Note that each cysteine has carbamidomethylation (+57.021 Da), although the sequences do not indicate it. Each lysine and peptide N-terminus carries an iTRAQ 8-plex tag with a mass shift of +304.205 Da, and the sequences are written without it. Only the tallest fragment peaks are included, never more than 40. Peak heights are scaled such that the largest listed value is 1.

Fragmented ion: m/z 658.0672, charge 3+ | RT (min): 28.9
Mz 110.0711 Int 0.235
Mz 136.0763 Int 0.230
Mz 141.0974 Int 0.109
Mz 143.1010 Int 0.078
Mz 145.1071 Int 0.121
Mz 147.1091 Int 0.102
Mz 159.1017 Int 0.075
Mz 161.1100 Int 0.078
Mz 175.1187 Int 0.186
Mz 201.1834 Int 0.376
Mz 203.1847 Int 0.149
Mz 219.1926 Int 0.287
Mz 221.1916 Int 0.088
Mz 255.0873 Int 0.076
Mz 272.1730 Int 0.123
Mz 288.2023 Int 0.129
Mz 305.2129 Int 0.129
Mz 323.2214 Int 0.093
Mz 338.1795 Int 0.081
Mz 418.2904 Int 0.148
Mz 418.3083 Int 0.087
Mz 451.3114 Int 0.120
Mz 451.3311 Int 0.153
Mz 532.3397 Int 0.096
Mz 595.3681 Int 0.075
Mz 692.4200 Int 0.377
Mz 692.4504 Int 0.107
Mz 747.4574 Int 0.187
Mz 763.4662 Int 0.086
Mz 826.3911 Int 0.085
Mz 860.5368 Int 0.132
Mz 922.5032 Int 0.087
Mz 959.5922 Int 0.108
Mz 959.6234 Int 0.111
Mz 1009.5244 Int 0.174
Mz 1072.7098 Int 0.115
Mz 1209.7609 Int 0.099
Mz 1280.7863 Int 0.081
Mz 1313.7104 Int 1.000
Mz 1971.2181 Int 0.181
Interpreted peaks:
m/z 451.3114: y1 +K
m/z 595.3681: y3 +SG
m/z 692.4200: y4 +P
m/z 763.4662: y5 +A
m/z 418.2904: b1 +L
m/z 747.4574: b4 +SIE
m/z 860.5368: b5 +I
m/z 959.6234: b6 +V
m/z 1072.7098: b7 +I
m/z 1209.7609: b8 +H
m/z 1280.7863: b9 +A
m/z 110.0711: immonium H
m/z 305.2129: tag ion
Ranked matches:
1) LSIEIVIHAPSGK	90%
PTMs: only the fixed ones
Molecular formula: C76[13C]14H154N22[15N]2O24
Calculated mass: 1971.1978 Da
Precursor mass error: -9.1 ppm
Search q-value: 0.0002
Organism: Arachis hypogaea
Stretches of unproven order: S2-E4, S11-G12

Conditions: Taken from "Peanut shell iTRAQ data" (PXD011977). Source species: Arachis hypogaea. Experimental condition: run type: fraction series; material: shell; extract: high-pH reversed-phase peptide fraction; itraq channels: mixed treatment conditions. The proteins underwent trypsin digestion. Tandem mass spectra were obtained on TripleTOF 5600.